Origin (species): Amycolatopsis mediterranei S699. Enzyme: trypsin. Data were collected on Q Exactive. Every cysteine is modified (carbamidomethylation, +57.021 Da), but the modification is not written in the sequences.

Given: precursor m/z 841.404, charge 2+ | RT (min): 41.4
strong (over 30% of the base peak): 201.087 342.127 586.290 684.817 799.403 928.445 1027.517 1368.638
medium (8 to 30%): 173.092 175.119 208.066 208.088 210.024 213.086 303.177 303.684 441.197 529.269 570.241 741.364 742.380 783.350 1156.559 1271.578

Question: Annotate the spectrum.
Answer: {"y1 +R": 175.119, "y2 +Q": 303.177, "y4 +PE": 529.269, "y5 +G": 586.290, "y7 +GV": 742.380, "y8 +G": 799.403, "y9 +E": 928.445, "y10 +V": 1027.517, "y11 +E": 1156.559, "y12 +D": 1271.578, "y13 +P": 1368.638, "y13^2": 684.817, "y14^2 +I": 741.364, "b2 +AE": 201.087, "a2": 173.092, "int PD": 213.086, "int PDE": 342.127, "int PDEV": 441.197, "int PDEVE": 570.241}

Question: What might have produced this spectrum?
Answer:
1. AEIPDEVEGGVGPEQR, probability 99%

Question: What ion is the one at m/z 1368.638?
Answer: m/z 1368.638 represents y13, namely the last 13 residues (PDEVEGGVGPEQR), charge 1+.

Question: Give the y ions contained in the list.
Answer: y1, y2, y4, y5, y7, y8, y9, y10, y11, y12, y13 and y14.

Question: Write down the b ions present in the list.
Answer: b2.

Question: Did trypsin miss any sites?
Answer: None.